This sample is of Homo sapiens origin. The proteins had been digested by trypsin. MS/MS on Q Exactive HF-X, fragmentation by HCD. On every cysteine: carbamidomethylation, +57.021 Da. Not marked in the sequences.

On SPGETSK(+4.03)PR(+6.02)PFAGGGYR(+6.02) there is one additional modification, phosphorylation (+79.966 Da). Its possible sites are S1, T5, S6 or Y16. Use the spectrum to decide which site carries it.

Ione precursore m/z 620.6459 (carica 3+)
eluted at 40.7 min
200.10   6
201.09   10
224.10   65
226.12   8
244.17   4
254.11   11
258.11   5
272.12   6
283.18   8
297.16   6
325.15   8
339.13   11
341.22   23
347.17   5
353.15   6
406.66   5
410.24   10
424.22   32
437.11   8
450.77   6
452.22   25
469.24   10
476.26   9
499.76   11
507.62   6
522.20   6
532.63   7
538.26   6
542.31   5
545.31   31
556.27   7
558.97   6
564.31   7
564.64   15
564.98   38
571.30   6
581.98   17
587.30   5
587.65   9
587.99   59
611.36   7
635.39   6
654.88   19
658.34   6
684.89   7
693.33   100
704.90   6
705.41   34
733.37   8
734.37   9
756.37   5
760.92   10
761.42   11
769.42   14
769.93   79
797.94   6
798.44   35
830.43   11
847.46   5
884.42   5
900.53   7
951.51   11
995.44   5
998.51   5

So it is S1: S(+79.97)PGETSK(+4.03)PR(+6.02)PFAGGGYR(+6.02). Ion evidence (y13(2+) at 705.41, y14(2+) at 769.93 and y15(2+) at 798.44) fits S1, not T5. A fit to y13(2+) at 705.41, y14(2+) at 769.93 and y15(2+) at 798.44 is obtained with S1 and not with S6. The signal assigned to y13(2+) at 705.41, y14(2+) at 769.93 and y15(2+) at 798.44 is compatible with S1 and not with Y16.

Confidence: 0.99
Annotation:
b3-98: 224.10
b4-98: 353.15
y15(3+): 532.63
y10(2+): 545.31
y16(3+): 564.98
precursor-98(3+): 587.99
y11(2+): 611.36
y12(2+): 654.88
b13-17(2+): 693.33
y13(2+): 705.41
y7: 733.37
y14-18(2+): 760.92
y14-17(2+): 761.42
y14(2+): 769.93
y15(2+): 798.44
y8: 830.43